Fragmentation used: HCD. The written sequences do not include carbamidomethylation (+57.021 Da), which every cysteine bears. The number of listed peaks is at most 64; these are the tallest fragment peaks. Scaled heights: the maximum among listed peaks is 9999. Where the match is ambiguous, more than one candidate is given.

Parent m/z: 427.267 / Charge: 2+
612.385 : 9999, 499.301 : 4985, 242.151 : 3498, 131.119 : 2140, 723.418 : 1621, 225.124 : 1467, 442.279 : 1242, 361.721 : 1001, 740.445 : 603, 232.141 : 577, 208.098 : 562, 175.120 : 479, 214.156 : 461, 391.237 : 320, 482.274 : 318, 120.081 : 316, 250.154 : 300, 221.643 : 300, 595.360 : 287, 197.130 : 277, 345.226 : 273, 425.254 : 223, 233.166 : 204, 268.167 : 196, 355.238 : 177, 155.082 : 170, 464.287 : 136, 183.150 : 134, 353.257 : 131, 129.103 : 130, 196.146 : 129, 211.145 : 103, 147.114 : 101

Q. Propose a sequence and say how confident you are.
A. LQLGPLGR
Assignment confidence: 99%

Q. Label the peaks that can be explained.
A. GP internal at 155.082, y1 at 175.120, PL-CO internal at 183.150, PL internal at 211.145, a2 at 214.156, y4 2+ at 221.643, b2-NH3 at 225.124, y2 at 232.141, b2 at 242.151, y5 2+ at 250.154, LGP internal at 268.167, y3 at 345.226, b3 at 355.238, y4-NH3 at 425.254, y4 at 442.279, y5-NH3 at 482.274, y5 at 499.301, y6-NH3 at 595.360, y6 at 612.385, y7-NH3 at 723.418, y7 at 740.445

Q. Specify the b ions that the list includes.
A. b2 and b3.

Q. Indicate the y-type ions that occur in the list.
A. y1, y2, y3, y4, y5, y6 and y7.

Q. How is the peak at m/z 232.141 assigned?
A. The signal at m/z 232.141 is annotated y2: the last 2 residues (GR), charge 1+.